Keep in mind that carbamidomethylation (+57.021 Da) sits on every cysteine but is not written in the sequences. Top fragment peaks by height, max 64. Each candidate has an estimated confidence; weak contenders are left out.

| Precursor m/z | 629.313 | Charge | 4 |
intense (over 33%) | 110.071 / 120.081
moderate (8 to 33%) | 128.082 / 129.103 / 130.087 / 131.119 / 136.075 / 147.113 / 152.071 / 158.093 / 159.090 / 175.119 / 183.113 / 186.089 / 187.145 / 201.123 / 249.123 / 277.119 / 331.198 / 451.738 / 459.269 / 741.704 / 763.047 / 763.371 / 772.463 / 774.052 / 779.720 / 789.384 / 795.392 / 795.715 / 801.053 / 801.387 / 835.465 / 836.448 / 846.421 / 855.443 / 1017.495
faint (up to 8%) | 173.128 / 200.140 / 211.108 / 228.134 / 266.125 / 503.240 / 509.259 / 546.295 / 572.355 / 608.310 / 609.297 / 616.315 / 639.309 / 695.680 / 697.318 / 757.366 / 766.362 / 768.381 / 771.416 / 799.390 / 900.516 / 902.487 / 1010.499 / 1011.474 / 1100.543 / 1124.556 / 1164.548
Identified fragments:
| m/z | ion |
|---|---|
| 147.11 | y1 |
| 546.30 | y4 |
| 789.38 | y6 |
| 451.74 | y7 2+ |
| 1017.50 | y8 |
| 509.26 | y8 2+ |
| 1164.55 | y9 |
| 639.31 | y10 2+ |
| 608.31 | y14 3+ |
| 695.68 | y16 3+ |
| 1100.54 | y17 2+ |
| 763.05 | y18 3+ |
| 801.05 | y19 3+ |
| 228.13 | b2 |
| 1124.56 | b9 |
| 129.10 | y1-H2O |
| 130.09 | y1-NH3 |
| 211.11 | b2-NH3 |
| 200.14 | a2 |
| 120.08 | Imm-F |
| 136.08 | Imm-Y |
| 801.39 | y19 3+ M+1 |
Best match: LNSDFDRYLLLM[Oxidation]DLQDRNEK - secure
Share of listed intensity explained: 42%
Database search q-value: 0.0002
Neutral mass: 2513.223 Da
Order not shown by the fragments: F5-D6, R7-L9, Q15-D16, R17-E19

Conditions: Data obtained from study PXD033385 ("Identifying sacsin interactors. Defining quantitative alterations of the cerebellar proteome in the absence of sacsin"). The study covers Homo sapiens and Mus musculus. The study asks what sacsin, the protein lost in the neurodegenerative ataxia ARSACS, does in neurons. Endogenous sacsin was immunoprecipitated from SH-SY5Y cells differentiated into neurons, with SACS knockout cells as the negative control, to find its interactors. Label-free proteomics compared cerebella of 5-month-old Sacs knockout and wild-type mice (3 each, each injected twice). Recorded for this sample: strain: C57BL/6; material: cerebellum; genotype: wild type; extract: whole tissue lysate (8 M urea); method: Orbitrap Exploris 480. The proteins were cleaved with trypsin. How were the ions fragmented? By HCD.